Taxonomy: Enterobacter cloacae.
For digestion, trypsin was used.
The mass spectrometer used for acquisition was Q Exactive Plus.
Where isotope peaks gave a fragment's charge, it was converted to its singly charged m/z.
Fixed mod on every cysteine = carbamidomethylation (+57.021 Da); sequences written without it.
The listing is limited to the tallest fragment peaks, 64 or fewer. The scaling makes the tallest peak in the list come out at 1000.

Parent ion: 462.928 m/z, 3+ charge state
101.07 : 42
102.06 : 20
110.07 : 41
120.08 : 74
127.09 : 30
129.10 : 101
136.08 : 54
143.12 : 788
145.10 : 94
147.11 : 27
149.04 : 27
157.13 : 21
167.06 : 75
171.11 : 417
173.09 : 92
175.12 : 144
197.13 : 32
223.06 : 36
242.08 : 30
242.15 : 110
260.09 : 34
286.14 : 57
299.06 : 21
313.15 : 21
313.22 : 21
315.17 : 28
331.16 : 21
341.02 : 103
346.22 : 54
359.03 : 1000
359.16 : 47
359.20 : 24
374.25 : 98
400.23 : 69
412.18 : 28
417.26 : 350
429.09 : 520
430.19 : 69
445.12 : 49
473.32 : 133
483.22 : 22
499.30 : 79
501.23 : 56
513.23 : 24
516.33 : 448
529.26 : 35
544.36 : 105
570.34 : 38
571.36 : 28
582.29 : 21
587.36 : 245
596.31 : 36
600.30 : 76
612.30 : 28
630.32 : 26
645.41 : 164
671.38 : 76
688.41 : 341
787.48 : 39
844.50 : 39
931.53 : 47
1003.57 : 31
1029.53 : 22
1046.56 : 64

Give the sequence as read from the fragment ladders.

Precursor record: m/z 462.928 | charge 3+ | neutral mass 1385.762 Da.

The y ions, taken from the C-terminus, build up from water plus a proton (19.018):
y1 175.12: +156.10 = R
y2 346.22: +171.10 = K(+43.01)
y3 417.26: +71.04 = A
y4 516.33: +99.07 = V
y5 587.36: +71.03 = A
y6 688.41: +101.05 = T
y7 787.48: +99.07 = V
y8 844.50: +57.02 = G
y9 931.53: +87.03 = S
y10 1046.56: +115.03 = D
Taking the last y ion from MH+ leaves 340.21 = an unread stretch

b series, read from the N-terminus, beginning at a proton (1.007):
b2 171.11: +170.10 = tentatively A + V, or G + L/I, order unknown
b3 242.15: +71.04 = A
b? 600.30: +358.15 = an unread stretch

b 242.15 plus y 1046.56 differs from the neutral mass plus two protons by 99.07 = V

What the steps support is [gap 170.10]AVDSGVTAVAK(carb)R; they leave the rest open.

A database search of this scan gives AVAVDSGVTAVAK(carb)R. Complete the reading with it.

- AV: calculated 170.106, observed 170.10
Its calculated mass is 1385.763 Da, and the precursor gives 1385.762.

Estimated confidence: probable
Fragment annotation: a2 = 143.12, y4 = 516.33, b2 = 171.11, y3 = 417.26, y6 = 688.41, y5 = 587.36, y1 = 175.12, b3 = 242.15, internal TA-CO = 145.10, internal TA = 173.09, y4-NH3 = 499.30, b7 = 600.30, y6-NH3 = 671.38, y3-NH3 = 400.23, y10 = 1046.56, internal AVD = 286.14, y2 = 346.22, y9 = 931.53, internal VDSG = 359.16, y8 = 844.50, y7 = 787.48, y5-NH3 = 570.34, internal DSG = 260.09, internal DSG-H2O = 242.08, y10-NH3 = 1029.53, b7-H2O = 582.29